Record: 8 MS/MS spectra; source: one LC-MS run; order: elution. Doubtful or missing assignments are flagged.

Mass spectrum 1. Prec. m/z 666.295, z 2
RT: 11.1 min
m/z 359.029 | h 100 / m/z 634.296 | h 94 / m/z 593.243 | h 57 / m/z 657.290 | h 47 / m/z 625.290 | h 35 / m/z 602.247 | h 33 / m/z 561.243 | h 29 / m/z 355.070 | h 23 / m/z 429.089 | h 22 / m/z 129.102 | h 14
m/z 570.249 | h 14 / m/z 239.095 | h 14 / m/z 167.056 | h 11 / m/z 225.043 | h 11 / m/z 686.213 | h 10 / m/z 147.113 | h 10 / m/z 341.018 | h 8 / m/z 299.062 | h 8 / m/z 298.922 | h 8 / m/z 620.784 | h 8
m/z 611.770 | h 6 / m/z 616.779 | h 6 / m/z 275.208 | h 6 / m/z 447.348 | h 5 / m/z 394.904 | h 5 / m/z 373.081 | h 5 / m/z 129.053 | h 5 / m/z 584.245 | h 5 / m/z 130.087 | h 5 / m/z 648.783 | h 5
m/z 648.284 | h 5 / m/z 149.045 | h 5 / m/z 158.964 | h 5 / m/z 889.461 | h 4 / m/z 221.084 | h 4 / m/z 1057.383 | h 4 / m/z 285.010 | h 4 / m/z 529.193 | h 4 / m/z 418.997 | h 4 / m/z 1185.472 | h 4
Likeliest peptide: none found

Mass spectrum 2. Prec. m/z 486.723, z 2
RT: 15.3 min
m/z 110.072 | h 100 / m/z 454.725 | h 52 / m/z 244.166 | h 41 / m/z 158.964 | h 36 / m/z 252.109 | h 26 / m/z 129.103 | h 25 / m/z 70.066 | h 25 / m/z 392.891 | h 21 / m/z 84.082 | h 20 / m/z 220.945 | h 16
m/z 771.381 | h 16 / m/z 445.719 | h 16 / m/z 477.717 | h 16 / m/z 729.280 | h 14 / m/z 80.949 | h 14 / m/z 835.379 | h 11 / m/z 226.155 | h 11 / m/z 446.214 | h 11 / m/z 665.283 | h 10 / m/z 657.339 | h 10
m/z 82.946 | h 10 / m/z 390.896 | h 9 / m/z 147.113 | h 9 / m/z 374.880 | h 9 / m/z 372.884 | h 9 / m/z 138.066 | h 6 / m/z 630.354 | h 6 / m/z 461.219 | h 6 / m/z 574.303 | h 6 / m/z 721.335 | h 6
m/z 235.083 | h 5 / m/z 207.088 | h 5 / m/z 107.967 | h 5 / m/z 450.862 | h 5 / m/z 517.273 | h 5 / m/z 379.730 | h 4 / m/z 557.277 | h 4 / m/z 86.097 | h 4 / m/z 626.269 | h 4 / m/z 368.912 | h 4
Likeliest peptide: HNM[+15.9949]LGGCPK (confidence 90%)
Peak labels: imm P = 70.066, imm K-NH3 = 84.082, imm L/I = 86.097, imm H = 110.072, y1-H2O = 129.103, y1 = 147.113, y2-H2O = 226.155, b2-NH3 = 235.083, y2 = 244.166, b2 = 252.109, precursor-CH4SO^2 = 454.725, y5 = 461.219, precursor-H2O^2 = 477.717, y6-NH3 = 557.277, y6 = 574.303, b6 = 626.269, y7-CH4SO = 657.339, b7-CH4SO = 665.283, y7 = 721.335, b7 = 729.280, y8-CH4SO = 771.381, y8 = 835.379

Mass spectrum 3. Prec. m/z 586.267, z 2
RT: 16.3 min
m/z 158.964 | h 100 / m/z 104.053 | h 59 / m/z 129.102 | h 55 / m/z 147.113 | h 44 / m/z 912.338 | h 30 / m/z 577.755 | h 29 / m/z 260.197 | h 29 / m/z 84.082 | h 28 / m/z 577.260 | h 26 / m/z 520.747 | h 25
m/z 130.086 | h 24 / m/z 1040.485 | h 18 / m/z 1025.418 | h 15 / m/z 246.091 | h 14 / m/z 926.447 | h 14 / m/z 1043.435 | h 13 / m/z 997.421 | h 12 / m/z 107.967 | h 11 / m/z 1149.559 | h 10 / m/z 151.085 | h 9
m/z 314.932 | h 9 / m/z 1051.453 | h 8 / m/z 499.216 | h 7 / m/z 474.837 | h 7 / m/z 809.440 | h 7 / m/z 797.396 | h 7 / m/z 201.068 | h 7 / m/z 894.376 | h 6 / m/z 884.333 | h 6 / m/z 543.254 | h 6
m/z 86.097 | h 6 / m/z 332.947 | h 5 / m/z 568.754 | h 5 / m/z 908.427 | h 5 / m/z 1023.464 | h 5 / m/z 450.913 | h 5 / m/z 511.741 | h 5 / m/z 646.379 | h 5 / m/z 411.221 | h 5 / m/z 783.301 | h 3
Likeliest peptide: MNEEKEELK and a sodium ion in place of a proton (+21.982 Da), position not fixed by the fragments (confidence 90%)
Peak labels: imm K-NH3 = 84.082, imm L/I = 86.097, imm M = 104.053, y1-H2O = 129.102, y1-NH3 = 130.086, y1 = 147.113, b2 = 246.091, y2 = 260.197, y8-H2O^2 = 511.741, y8^2 = 520.747, precursor-H2O^2 = 577.260, precursor-NH3^2 = 577.755, b6 = 783.301, y6 = 797.396, y7-H2O = 908.427, b7 = 912.338, y7 = 926.447, a8 = 997.421, y8-NH3 = 1023.464, b8 = 1025.418, y8 = 1040.485

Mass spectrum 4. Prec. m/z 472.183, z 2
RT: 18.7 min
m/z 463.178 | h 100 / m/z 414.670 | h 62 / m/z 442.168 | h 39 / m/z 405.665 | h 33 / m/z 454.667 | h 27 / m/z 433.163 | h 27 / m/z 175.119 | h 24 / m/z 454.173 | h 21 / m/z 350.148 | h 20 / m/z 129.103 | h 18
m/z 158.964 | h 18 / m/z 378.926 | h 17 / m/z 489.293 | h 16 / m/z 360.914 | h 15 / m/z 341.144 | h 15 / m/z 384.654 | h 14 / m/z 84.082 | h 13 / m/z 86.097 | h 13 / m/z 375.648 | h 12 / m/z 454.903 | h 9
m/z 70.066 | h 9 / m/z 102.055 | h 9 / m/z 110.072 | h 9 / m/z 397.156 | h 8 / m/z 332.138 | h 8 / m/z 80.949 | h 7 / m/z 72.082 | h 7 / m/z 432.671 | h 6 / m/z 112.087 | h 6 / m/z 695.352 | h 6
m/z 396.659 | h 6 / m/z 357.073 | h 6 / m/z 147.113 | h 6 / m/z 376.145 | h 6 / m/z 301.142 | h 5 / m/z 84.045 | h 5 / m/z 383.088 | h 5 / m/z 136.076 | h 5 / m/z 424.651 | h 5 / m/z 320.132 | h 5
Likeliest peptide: DEGDKWR + a calcium ion in place of two protons (+37.947 Da) (site open) (confidence 90%)
Peak labels: imm E-H2O = 84.045, imm K-NH3 = 84.082, imm E = 102.055, imm R-NH3 = 112.087, y1 = 175.119, y5-H2O^2 = 341.144, y5^2 = 350.148, y6-H2O^2 = 405.665, y6^2 = 414.670, precursor-H2O^2 = 463.178, y3 = 489.293

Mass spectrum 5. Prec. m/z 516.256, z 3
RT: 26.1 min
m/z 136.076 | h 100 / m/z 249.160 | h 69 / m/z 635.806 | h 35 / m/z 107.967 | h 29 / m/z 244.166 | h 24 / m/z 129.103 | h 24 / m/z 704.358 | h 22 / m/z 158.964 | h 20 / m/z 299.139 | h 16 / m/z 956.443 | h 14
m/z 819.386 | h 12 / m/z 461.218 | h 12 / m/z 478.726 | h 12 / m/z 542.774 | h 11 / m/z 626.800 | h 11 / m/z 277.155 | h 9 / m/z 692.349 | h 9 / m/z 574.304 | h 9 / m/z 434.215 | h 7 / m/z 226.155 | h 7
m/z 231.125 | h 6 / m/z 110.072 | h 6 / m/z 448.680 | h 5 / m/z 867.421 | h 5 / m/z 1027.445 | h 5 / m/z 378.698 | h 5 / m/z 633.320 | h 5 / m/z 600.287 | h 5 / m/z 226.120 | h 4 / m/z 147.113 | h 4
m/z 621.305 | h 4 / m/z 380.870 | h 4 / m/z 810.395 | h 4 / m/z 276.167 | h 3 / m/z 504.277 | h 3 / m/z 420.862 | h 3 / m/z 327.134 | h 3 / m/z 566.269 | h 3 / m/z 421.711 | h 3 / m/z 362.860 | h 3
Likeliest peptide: YIADKHNMLGGCPK (confidence 90%)
Peak labels: imm H = 110.072, y1-H2O = 129.103, imm Y = 136.076, y1 = 147.113, y2-H2O = 226.155, y2 = 244.166, a2 = 249.160, b2 = 277.155, b7^2 = 421.711, y5 = 461.218, y9^2 = 478.726, y10^2 = 542.774, y6 = 574.304, y11^2 = 600.287, y12-H2O^2 = 626.800, y12^2 = 635.806, y13^2 = 692.349, y8 = 819.386, y9 = 956.443

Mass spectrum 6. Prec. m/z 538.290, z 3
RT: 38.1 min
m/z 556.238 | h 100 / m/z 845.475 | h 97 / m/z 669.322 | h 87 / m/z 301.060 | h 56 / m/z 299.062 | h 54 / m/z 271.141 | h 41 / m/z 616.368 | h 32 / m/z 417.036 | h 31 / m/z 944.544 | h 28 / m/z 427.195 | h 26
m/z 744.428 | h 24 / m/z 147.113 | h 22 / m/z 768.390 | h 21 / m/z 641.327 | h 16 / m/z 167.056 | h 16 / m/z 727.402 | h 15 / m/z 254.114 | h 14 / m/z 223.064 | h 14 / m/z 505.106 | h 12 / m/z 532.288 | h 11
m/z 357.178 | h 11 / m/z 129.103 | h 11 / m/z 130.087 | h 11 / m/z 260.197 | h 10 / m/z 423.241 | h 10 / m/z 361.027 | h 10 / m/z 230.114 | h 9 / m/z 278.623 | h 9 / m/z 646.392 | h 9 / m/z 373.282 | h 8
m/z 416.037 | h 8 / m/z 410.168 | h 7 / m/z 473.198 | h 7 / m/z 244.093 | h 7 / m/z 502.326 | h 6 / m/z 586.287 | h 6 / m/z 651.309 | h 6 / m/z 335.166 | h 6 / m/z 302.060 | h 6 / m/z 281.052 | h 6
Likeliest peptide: LYEQILAENEKLK + a sodium ion in place of a proton (+21.982 Da) (site open) (confidence 40%)
Peak labels: y1-H2O = 129.103, y1-NH3 = 130.087, y1 = 147.113, y2 = 260.197, b3-H2O = 410.168, precursor-H2O^3 = 532.288, b4 = 556.238, a5 = 641.327, b5-H2O = 651.309, b5 = 669.322, y8 = 944.544

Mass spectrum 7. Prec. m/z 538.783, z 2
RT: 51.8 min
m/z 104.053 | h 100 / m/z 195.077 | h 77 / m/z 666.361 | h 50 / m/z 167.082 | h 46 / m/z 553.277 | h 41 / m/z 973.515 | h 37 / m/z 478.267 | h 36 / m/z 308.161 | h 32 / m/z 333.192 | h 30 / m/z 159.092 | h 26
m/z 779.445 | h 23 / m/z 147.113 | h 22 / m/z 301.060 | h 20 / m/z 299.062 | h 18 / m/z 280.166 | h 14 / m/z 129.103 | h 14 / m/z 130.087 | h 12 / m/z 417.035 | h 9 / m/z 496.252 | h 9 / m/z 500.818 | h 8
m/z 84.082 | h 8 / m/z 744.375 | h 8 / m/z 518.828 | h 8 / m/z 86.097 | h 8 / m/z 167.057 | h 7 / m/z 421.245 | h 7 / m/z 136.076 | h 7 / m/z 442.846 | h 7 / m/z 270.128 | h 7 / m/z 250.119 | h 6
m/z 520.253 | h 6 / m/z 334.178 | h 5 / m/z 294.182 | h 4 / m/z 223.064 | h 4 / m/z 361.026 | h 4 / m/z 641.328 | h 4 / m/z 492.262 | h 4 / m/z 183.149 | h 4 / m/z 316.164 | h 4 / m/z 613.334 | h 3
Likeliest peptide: MS(-18.01)PILGYWK (confidence 85%)
Elemental formula: C53H77N11O11S
Peak labels: imm K-NH3 = 84.082, imm L/I = 86.097, imm M = 104.053, y1-H2O = 129.103, y1-NH3 = 130.087, imm Y = 136.076, y1 = 147.113, imm W = 159.092, int. S(-18.01)P = 167.082, a3 = 270.128, int. S(-18.01)PI = 280.166, y2-NH3 = 316.164, y2 = 333.192, int. LGY = 334.178, y3 = 496.252, int. LGYW = 520.253, y4 = 553.277, y5 = 666.361, b7 = 744.375, y6 = 779.445

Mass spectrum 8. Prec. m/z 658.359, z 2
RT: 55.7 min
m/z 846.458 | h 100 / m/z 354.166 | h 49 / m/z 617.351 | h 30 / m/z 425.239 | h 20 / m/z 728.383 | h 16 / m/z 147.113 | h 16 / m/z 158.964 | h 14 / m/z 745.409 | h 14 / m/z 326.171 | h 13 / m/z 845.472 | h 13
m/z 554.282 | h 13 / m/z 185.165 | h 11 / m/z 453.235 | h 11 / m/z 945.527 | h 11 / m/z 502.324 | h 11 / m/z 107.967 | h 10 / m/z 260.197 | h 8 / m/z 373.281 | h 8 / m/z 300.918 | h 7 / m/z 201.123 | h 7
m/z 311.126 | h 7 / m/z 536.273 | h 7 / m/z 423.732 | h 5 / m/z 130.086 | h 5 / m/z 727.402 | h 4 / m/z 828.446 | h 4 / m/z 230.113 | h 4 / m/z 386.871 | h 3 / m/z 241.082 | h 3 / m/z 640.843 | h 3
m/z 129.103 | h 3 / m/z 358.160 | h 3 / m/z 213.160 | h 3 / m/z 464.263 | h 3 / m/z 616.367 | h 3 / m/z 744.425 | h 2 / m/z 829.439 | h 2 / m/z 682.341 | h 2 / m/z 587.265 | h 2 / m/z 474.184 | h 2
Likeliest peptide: QELVTQN(+0.98)ELLK (confidence 95%); alternatively QELVTQ(+0.98)NELLK (confidence 5%)
The doubt is over which residue is modified.
Elemental formula: C57H98N14O21
Peak labels for the first candidate: y1-H2O = 129.103, y1-NH3 = 130.086, y1 = 147.113, int. LV-CO = 185.165, int. VT = 201.123, int. LV = 213.160, a2 = 230.113, b2-NH3 = 241.082, y2 = 260.197, b3-NH3 = 354.166, int. N(+0.98)EL = 358.160, y3 = 373.281, y7^2 = 423.732, b4-NH3 = 453.235, y8-H2O^2 = 464.263, int. TQN(+0.98)E = 474.184, y4 = 502.324, b5-NH3 = 554.282, y5 = 617.351, b6-NH3 = 682.341, y6-H2O = 727.402, y6-NH3 = 728.383, y6 = 745.409, y7-H2O = 828.446, y7 = 846.458, y8 = 945.527

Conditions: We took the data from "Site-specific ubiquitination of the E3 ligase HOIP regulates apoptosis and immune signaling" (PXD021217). The sample material stems from Homo sapiens. Conditions of this sample: strain: HEK293T; material: cells; extract: GST-linear TUBE pulldown, in-gel tryptic digest. Cleavage enzyme: trypsin. Instrument: Q Exactive, HCD.